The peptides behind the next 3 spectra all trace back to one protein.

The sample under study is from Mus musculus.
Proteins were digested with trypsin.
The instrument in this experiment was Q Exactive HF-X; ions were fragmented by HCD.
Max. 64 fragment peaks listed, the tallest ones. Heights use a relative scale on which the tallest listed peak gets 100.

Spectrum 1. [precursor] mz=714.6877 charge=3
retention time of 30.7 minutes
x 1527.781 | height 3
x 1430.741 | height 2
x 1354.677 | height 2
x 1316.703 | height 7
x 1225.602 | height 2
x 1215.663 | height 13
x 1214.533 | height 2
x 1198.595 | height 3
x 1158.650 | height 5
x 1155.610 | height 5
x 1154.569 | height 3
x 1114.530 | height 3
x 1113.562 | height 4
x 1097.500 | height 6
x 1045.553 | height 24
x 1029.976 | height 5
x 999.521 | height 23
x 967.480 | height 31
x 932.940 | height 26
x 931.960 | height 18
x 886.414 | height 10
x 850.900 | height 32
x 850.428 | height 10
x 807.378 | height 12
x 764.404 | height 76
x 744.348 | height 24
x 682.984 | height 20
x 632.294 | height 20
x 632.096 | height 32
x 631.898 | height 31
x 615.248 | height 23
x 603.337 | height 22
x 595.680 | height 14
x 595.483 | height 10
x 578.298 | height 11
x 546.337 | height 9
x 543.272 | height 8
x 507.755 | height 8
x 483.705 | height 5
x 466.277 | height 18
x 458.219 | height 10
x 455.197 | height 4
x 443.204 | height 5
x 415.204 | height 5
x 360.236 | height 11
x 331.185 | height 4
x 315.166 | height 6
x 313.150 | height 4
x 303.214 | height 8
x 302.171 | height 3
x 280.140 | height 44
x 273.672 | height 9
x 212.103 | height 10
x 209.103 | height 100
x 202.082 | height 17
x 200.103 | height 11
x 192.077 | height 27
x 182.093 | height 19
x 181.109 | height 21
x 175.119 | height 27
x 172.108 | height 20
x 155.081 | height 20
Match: AHAYGDPNTGLNSQLHYKR - 0.99
Ions assigned: b_2 at 209.103; y_13(2+) at 764.404; b_3 at 280.140; y_17(2+) at 967.480; y_1 at 175.119; y_8 at 1045.553; b_6 at 615.248; y_4 at 603.337; a_2 at 181.109; y_16(2+) at 931.960; y_3 at 466.277; internal NS at 202.082; y_10 at 1215.663; y_15(2+) at 850.428; internal PN at 212.103; y_2 at 303.214; y_11 at 1316.703; internal LNS at 315.166; b_11 at 1097.500; b_10-H2O(2+) at 483.705; b_4 at 443.204; b_9-H2O(2+) at 455.197; internal PNT at 313.150; y_4(2+) at 302.171; y_12 at 1430.741

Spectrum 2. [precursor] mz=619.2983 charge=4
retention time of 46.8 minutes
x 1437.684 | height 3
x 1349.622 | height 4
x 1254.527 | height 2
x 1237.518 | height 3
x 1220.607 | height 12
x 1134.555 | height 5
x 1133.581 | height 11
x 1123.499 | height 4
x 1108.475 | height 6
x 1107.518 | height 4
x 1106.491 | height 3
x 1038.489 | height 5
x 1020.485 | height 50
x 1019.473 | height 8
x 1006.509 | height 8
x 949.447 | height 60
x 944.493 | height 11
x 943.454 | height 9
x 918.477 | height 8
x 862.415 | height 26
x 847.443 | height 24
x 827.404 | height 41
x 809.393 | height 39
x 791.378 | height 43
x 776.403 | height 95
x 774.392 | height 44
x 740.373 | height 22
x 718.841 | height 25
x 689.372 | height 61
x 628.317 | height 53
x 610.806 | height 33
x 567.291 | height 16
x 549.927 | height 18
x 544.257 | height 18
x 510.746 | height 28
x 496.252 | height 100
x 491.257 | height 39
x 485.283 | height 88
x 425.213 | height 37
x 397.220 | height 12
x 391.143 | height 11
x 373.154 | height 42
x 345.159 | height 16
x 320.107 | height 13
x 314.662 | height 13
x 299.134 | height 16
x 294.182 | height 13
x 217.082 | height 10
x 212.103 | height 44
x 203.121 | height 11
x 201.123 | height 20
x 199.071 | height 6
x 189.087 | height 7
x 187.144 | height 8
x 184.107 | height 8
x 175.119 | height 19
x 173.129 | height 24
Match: SSLHAPFSPNSESLASAYHTNTR - 0.99
Ions assigned: b_5 at 496.252; y_8 at 949.447; y_5 at 628.317; y_9 at 1020.485; internal PN at 212.103; y_6 at 791.378; b_8 at 827.404; b_8-H2O at 809.393; y_4 at 491.257; b_4 at 425.213; y_11(2+) at 610.806; y_9(2+) at 510.746; y_7 at 862.415; y_13(2+) at 718.841; internal SL-CO at 173.129; b_7 at 740.373; internal SL at 201.123; y_1 at 175.119; y_15(3+) at 549.927; internal SPN at 299.134; y_10(2+) at 567.291; y_5(2+) at 314.662; a_4 at 397.220; y_11 at 1220.607; y_10 at 1133.581; internal SE at 217.082; internal PN-CO at 184.107; internal SE-CO at 189.087; internal SE-H2O at 199.071; b_10 at 1038.489; b_11-H2O at 1107.518

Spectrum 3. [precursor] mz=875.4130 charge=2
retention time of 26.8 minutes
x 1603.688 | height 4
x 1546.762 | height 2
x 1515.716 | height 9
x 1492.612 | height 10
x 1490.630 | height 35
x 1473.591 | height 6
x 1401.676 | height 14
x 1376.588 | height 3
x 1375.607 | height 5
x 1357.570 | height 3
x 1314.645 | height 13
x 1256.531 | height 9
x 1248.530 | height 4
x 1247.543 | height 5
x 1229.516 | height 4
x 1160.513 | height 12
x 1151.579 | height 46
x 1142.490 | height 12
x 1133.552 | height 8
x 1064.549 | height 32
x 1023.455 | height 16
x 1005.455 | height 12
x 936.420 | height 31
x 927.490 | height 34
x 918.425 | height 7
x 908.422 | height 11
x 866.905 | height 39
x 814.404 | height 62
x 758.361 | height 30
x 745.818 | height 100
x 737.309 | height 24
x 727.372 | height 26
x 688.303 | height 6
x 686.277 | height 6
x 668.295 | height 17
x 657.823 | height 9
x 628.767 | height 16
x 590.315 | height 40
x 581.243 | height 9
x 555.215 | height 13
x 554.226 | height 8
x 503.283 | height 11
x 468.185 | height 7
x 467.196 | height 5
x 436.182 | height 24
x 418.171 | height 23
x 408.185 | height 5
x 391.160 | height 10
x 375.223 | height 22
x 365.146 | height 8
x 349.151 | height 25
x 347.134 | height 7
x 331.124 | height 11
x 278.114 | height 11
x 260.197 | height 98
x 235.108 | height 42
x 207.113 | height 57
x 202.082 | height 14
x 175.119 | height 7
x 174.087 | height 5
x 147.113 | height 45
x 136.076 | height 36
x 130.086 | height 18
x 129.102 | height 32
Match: AYNSYSHLSHSQDIK - 0.99
Ions assigned: b_13(2+) at 745.818; y_2 at 260.197; y_7 at 814.404; a_2 at 207.113; y_10 at 1151.579; y_1 at 147.113; b_2 at 235.108; y_5 at 590.315; precursor-NH3(2+) at 866.905; imm. Y at 136.076; b_13 at 1490.630; y_8 at 927.490; y_1-H2O at 129.102; y_9 at 1064.549; b_8 at 936.420; y_13(2+) at 758.361; y_6 at 727.372; b_3 at 349.151; b_4 at 436.182; b_13-NH3(2+) at 737.309; b_4-H2O at 418.171; y_3 at 375.223; y_1-NH3 at 130.086; b_9 at 1023.455; internal NS at 202.082; y_12 at 1401.676; y_11 at 1314.645; b_10 at 1160.513; internal SQD at 331.124; internal YN at 278.114; a_8 at 908.422; y_4 at 503.283; y_11(2+) at 657.823; y_13 at 1515.716; internal YNS at 365.146; internal HSQD at 468.185; internal YNS-H2O at 347.134; b_6 at 686.277; b_13-NH3 at 1473.591; b_12(2+) at 688.303; a_4 at 408.185; b_11 at 1247.543; b_12 at 1375.607; internal NS-CO at 174.087

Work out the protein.
Transcription factor 20 (Tcf20, Q9EPQ8).